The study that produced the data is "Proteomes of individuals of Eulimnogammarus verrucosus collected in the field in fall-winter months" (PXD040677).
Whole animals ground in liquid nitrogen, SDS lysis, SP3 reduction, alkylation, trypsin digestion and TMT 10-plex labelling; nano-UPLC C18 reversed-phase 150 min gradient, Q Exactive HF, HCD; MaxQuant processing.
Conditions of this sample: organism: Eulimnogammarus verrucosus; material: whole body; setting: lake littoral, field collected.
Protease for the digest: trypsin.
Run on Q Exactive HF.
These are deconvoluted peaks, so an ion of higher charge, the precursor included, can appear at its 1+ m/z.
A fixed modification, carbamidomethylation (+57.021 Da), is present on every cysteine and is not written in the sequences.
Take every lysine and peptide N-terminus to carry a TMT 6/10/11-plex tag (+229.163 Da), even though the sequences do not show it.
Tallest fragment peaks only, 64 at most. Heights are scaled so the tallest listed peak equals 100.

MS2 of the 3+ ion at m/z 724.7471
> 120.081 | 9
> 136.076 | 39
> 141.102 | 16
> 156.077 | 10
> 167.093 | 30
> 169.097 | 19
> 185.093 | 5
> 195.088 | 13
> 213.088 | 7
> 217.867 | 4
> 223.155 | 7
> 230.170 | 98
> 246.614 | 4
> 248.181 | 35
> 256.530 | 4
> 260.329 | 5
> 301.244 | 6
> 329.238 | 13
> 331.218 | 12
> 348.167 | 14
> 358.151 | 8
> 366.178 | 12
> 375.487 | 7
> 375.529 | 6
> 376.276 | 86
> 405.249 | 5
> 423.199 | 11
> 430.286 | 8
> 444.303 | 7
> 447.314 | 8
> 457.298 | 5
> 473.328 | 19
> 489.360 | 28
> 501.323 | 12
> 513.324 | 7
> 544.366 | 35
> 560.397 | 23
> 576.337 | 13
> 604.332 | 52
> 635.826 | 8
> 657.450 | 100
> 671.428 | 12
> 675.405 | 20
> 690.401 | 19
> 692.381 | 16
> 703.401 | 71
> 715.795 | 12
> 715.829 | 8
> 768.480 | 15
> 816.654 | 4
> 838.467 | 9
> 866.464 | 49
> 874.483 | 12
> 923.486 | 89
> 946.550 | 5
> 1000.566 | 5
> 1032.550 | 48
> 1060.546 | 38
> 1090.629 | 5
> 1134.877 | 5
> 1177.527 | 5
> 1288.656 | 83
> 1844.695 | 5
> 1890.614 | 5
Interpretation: TLCVYGHLDVQPALK
Estimated confidence: confident, 99%
Not ruled out: nothing close
Modifications: only the fixed ones; Elemental formula: C93[13C]8H164N22[15N]2O26S; Calculated mass: 2171.2178 Da; Mass error: +0.7 ppm; Bonds covered: 12 of 14; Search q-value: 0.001; Residues whose order the peaks leave open: L8-D9, V10-Q11
Peak identities:
136.076 → imm. Y
141.102 → PA-CO internal
167.093 → GH-CO internal
169.097 → PA internal
195.088 → GH internal
230.170 → intact tag
331.218 → b1
358.151 → YGH internal
366.178 → HLD internal
376.276 → y1
423.199 → GHLD internal
444.303 → b2
489.360 → y2
560.397 → y3
576.337 → a3
604.332 → b3
635.826 → b9-H2O²⁺
657.450 → y4
675.405 → a4
703.401 → b4
768.480 → y5-NH3
838.467 → a5
866.464 → b5
923.486 → b6
1032.550 → a7
1060.546 → b7
1288.656 → b9